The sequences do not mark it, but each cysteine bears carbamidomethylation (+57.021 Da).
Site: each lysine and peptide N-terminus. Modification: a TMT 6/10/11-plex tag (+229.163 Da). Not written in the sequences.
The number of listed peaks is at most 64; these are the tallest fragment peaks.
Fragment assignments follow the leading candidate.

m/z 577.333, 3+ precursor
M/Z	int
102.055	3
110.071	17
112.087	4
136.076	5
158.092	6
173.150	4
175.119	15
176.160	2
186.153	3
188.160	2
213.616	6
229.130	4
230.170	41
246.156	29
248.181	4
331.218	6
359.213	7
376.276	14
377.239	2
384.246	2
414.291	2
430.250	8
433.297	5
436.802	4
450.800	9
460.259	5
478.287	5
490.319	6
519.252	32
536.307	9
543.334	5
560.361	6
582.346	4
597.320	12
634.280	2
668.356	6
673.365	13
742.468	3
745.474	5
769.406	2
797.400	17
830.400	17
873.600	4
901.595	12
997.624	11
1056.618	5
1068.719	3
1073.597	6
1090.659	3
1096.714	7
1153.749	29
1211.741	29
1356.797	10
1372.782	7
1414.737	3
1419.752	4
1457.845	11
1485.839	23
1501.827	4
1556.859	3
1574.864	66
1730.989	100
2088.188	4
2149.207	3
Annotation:
ion	m/z
y1	175.119
y2	246.156
y5	519.252
y6	634.280
y8	830.400
b1	359.213
b2	430.250
b3	543.334
b4²⁺	450.800
b6	1096.714
b7	1211.741
y1-NH3	158.092
y2-NH3	229.130
b5-H2O²⁺	490.319
a1	331.218
a6	1068.719
immonium E	102.055
immonium R-NH3	112.087
cleaved tag	230.170
Matches:
  EALKPVDSGEAR 0.99
PTMs: only the fixed ones
Elemental formula: C69[13C]8H130N18[15N]2O24
Monoisotopic mass: 1728.9776 Da
Intensity explained: 33%
Bonds covered: 8 of 11
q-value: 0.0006
Source protein: Elongator complex protein 6 (ELP6, Q0PNE2)
Protein's organism: Homo sapiens

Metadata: The specimen is from Homo sapiens. For digestion, trypsin was used. Measured on Q Exactive HF-X. Fragment peaks have been charge-reduced to 1+ wherever their charge could be determined.